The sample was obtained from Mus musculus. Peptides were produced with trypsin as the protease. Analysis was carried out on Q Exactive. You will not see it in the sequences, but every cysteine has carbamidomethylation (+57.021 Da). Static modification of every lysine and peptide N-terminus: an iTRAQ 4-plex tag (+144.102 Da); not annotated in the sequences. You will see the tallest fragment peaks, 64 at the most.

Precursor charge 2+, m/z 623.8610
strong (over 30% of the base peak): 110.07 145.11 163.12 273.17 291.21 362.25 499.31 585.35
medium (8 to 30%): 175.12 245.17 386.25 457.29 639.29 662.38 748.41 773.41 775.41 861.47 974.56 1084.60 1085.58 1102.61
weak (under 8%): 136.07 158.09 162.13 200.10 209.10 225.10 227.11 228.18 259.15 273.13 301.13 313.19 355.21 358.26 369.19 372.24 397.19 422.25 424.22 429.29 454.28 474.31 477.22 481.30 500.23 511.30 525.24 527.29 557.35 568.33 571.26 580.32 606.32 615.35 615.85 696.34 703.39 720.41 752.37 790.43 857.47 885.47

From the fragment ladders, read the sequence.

The precursor appears at m/z 623.8610 with charge 2+; its neutral mass is 1245.707 Da.

y series | from C-terminus | start H2O + H+ (19.018):
y1 291.21: +272.19 = K(+144.10)
y2 362.25: +71.04 = A
y3 499.31: +137.06 = H
y4 662.38: +163.07 = Y
y5 790.43: +128.05 = Q
y6 861.47: +71.04 = A
y7 974.56: +113.09 = L/I
Gap between the last y ion and the whole peptide (MH+): 272.15 = Q with the terminal +144.10

b ions: N-terminus first, starting mass one proton (1.007):
b1 273.17: +272.16 = Q with the terminal +144.10
b2 386.25: +113.08 = L/I
b3 457.29: +71.04 = A
b4 585.35: +128.06 = Q
b5 748.41: +163.06 = Y
b6 885.47: +137.06 = H
Last b ion to whole peptide (MH+, less water): 343.23 = tentatively A + K(+144.10), order unknown

The peptide in the match is QLAQYHAK, at 1245.707 Da by calculation. The masses do not tell L from I, so that choice is not read from the ladders.

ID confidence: 99%
Labelled peaks: imm H at 110.07 | imm Y at 136.07 | tag ion at 145.11 | int(AQ) at 200.10 | int(HA) at 209.10 | a1 at 245.17 | int(YH-28) at 273.13 | b1 at 273.17 | y1 at 291.21 | int(YH) at 301.13 | int(LAQ) at 313.19 | a2 at 358.26 | y2 at 362.25 | b2 at 386.25 | a3 at 429.29 | b3 at 457.29 | y3 at 499.31 | int(AQYH) at 500.23 | a4 at 557.35 | b4-17 at 568.33 | b4 at 585.35 | prec-17^2 at 615.35 | y4 at 662.38 | a5 at 720.41 | b5 at 748.41 | y5-17 at 773.41 | y5 at 790.43 | a6 at 857.47 | y6 at 861.47 | b6 at 885.47 | y7 at 974.56